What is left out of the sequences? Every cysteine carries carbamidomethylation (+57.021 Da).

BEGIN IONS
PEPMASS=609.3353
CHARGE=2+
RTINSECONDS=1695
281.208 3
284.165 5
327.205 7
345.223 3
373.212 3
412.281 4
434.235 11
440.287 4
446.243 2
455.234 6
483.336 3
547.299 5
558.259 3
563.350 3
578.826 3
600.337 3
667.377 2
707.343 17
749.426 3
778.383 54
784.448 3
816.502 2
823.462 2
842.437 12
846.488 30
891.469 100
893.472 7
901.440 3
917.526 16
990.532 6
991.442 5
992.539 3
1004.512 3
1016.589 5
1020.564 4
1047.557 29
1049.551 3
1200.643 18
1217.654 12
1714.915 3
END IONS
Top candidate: GLGVIACIGETK
Confidence: almost certain
PTMs: only the fixed ones | Chemical formula: C52H92N14O17S | Error: +6.1 ppm | Explained intensity: 58% | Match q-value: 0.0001 | Precursor neutral mass: 1216.656 Da
What each peak is:
| m/z | ion |
|---|---|
| 327.205 | b4+ |
| 434.235 | y4+ |
| 440.287 | b5+ |
| 446.243 | y8++ |
| 600.337 | precursor-H2O++ |
| 707.343 | y6+ |
| 778.383 | y7+ |
| 784.448 | b8+ |
| 823.462 | b9-H2O+ |
| 891.469 | y8+ |
| 990.532 | y9+ |
| 1047.557 | y10+ |

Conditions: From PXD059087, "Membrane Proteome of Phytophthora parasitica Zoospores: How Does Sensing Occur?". The sample was obtained from Phytophthora nicotianae. The sample: material: zoospore flagella membrane fraction; time: zoospore stage; medium: V8 liquid medium, then 2% water agar for 7 days, zoospores released in water; extract: membrane-enriched (Mem-PER), SDS-PAGE gel band in-gel tryptic digest. The peptides come from proteins digested with trypsin. The mass spectrometer used for acquisition was timsTOF Pro.